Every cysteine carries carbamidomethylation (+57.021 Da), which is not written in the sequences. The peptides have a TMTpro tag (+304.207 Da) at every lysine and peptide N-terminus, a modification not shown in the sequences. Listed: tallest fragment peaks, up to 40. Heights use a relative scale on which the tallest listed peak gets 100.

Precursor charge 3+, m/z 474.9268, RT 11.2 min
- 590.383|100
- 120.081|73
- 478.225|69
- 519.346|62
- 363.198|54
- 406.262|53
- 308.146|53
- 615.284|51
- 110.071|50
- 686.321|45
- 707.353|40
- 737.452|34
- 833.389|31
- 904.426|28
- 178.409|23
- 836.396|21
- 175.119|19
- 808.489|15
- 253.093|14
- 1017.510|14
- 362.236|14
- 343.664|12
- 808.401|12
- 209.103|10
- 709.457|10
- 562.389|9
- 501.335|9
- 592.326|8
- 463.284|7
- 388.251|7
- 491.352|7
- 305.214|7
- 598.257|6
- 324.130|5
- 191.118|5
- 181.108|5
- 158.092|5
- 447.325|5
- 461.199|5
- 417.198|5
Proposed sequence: TIAFAHDSTR [very high, 99%]
Modified residues: only the fixed ones | Calculated mass: 1421.7588 Da | Matched intensity: 86% | Cleavages seen: 8 of 9 | Protein: Pumilio homolog 3 (PUM3, Q15397)
Ions assigned:
y1	175.119
y3	363.198
y4	478.225
y5	615.284
y5^2	308.146
y6	686.321
y6^2	343.664
y7	833.389
y7^2	417.198
y8	904.426
y9	1017.510
b1	406.262
b2	519.346
b3	590.383
b4	737.452
b5	808.489
y1-NH3	158.092
y4-NH3	461.199
y5-NH3	598.257
b2-H2O	501.335
a2	491.352
a3	562.389
a4	709.457
AH-CO internal	181.108
AH internal	209.103
HD internal	253.093
AHD internal	324.130
immonium H	110.071
immonium F	120.081
intact tag	305.214

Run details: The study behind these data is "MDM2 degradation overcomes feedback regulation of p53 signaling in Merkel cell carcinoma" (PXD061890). Sample from Homo sapiens. Peptides were generated by digestion with trypsin. Acquired on Orbitrap Fusion Lumos with HCD.